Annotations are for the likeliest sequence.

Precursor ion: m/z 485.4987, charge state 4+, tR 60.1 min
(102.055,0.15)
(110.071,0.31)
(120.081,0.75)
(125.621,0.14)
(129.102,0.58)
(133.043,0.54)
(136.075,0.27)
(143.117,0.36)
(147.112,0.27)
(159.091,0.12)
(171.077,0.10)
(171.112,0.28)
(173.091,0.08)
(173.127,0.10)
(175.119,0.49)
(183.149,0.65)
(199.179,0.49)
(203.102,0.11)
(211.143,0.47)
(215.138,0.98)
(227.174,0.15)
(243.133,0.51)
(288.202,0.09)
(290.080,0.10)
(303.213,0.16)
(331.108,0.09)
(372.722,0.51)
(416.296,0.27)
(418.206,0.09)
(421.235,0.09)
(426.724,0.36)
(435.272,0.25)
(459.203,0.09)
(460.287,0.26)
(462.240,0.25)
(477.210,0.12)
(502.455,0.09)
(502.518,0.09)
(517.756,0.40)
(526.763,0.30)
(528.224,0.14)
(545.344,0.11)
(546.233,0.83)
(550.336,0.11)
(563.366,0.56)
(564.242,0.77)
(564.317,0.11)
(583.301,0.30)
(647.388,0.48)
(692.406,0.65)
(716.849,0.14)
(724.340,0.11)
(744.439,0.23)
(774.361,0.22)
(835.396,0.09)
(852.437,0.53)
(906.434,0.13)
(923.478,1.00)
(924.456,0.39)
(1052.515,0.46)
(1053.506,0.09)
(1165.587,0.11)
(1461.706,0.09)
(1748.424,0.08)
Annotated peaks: 147.112 -> y1 +K, 303.213 -> y2 +R, 416.296 -> y3 +L, 563.366 -> y4 +F, 692.406 -> y5 +E, 852.437 -> y6 +C[Carbamidomethyl], 426.724 -> y6 2+, 923.478 -> y7 +A, 462.240 -> y7 2+, 1052.515 -> y8 +E, 526.763 -> y8 2+, 583.301 -> y9 2+ +L, 477.210 -> b4, 564.242 -> b5 +S, 129.102 -> y1-H2O, 418.206 -> y6-NH3 2+, 517.756 -> y8-H2O 2+, 459.203 -> b4-H2O, 546.233 -> b5-H2O, 183.149 -> internal PL-CO, 199.179 -> internal LL-CO, 211.143 -> internal PL, 215.138 -> internal LE-CO, 227.174 -> internal LL, 243.133 -> internal LE, 290.080 -> internal C[Carbamidomethyl]E, 102.055 -> imm. E, 120.081 -> imm. F, 133.043 -> imm. C(cam)
Peptide matches:
  KC[Carbamidomethyl]STSPLLEAC[Carbamidomethyl]EFLRK	0.99
Chemical formula: C83H139N23O26S2
Precursor error: -2.4 ppm
Bond coverage: 11 of 15
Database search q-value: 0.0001
From protein: Lactotransferrin (LTF, P02788)
Species: Homo sapiens
Measured neutral mass: 1937.966 Da

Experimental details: Species listed for the study: Mycobacterium tuberculosis and Homo sapiens. Proteins digested by filter-aided sample preparation (FASP) with trypsin; shotgun LC-MS/MS on an Ultimate 3000 nano-LC coupled to a Q Exactive mass spectrometer, data-dependent acquisition. Digestion: trypsin. Spectra were acquired by HCD fragmentation; the instrument was Q Exactive.